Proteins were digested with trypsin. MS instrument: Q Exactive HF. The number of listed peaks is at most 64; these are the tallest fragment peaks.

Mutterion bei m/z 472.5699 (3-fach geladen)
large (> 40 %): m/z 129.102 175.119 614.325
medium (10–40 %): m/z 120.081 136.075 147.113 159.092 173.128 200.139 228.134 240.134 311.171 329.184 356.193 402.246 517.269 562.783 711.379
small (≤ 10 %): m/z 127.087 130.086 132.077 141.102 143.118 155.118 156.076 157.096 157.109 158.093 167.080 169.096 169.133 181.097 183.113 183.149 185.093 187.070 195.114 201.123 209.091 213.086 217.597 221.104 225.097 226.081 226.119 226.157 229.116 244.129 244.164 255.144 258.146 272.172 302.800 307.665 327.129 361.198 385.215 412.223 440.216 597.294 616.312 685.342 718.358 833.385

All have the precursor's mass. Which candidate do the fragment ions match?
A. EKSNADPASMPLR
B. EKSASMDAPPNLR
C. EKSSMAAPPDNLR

C. In terms of matched b and y ions, the counts are 2 for A, 3 for B and 8 for C.

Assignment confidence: very high, 99%
Assignments:
157.109	y1-H2O
158.093	y1-NH3
175.119	y1
240.134	b2-H2O
258.146	b2
307.665	y5(2+)
327.129	int PDN
356.193	y6(2+)
385.215	y3-NH3
402.246	y3
440.216	int PDNL
517.269	y4
597.294	y5-NH3
614.325	y5
711.379	y6